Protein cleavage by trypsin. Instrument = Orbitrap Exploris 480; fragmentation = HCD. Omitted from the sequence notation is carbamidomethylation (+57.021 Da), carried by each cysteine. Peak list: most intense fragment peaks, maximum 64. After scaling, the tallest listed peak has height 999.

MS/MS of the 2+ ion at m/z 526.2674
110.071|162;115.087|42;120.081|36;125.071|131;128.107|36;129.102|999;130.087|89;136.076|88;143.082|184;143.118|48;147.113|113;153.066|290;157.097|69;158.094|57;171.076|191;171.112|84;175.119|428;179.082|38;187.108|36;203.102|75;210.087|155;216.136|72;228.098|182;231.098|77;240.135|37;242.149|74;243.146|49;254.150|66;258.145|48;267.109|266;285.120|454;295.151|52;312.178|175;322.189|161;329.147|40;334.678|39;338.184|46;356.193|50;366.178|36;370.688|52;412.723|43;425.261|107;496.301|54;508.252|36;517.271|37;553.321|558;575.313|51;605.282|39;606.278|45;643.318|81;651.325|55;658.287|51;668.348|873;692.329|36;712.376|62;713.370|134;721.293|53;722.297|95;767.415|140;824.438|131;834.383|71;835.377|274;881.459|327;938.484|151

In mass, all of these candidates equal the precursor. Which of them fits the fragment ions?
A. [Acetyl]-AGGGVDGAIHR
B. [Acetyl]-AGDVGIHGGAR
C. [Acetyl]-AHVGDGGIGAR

It's A: [Acetyl]-AGGGVDGAIHR.

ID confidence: probable
Ions assigned:
* 175.119 = y1+ +R
* 312.178 = y2+ +H
* 425.261 = y3+ +I
* 496.301 = y4+ +A
* 553.321 = y5+ +G
* 668.348 = y6+ +D
* 334.678 = y6++
* 767.415 = y7+ +V
* 824.438 = y8+ +G
* 412.723 = y8++
* 881.459 = y9+ +G
* 938.484 = y10+ +G
* 171.076 = b2+ +[Acetyl]-AG
* 228.098 = b3+ +G
* 285.120 = b4+ +G
* 158.094 = y1-NH3+
* 295.151 = y2-NH3+
* 651.325 = y6-NH3+
* 153.066 = b2-H2O+
* 210.087 = b3-H2O+
* 267.109 = b4-H2O+
* 366.178 = b5-H2O+
* 143.082 = a2+
* 129.102 = internal GV-CO
* 157.097 = internal GV
* 242.149 = internal GAI
* 322.189 = internal AIH
* 329.147 = internal GGVD
* 110.071 = H immonium